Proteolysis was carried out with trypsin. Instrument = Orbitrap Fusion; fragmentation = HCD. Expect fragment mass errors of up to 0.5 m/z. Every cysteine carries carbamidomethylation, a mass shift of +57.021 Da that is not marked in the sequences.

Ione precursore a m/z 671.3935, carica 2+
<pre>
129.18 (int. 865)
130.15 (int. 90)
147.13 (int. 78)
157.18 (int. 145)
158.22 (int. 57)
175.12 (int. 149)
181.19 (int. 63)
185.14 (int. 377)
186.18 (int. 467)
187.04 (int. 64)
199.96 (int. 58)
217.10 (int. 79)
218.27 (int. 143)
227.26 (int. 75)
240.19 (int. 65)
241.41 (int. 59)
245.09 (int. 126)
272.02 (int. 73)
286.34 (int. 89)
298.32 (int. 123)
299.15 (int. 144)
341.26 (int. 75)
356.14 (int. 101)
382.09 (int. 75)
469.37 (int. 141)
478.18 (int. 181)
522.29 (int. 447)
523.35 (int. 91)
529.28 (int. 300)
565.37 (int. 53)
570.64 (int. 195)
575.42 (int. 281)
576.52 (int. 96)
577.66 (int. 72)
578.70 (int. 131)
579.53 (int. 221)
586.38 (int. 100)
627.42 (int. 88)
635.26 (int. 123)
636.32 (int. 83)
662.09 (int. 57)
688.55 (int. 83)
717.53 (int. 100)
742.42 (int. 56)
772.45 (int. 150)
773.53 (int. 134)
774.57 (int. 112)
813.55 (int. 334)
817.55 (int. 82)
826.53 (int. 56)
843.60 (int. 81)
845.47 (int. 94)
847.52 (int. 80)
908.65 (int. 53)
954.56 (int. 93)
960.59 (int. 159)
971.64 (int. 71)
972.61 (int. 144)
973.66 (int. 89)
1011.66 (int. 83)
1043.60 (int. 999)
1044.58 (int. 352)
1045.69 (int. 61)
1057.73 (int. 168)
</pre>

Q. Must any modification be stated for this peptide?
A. No reportable modification.

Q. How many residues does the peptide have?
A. 12 residues long.

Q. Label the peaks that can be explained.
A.
* 129.18 = y1-H2O+
* 147.13 = y1+
* 218.27 = y2+
* 299.15 = b3+
* 478.18 = y4+
* 522.29 = y9++
* 575.42 = y5+
* 576.52 = y5+ isotope
* 586.38 = y10++
* 688.55 = y6+
* 817.55 = y7+
* 847.52 = b8-NH3+
* 1011.66 = b9+
* 1043.60 = y9+
* 1044.58 = y9+ isotope

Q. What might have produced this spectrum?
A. LGKPEEIPFLAK
ID confidence: very high, 99%

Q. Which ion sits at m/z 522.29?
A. Ion y9++ is the peak at m/z 522.29: the last 9 residues (PEEIPFLAK), charge 2+.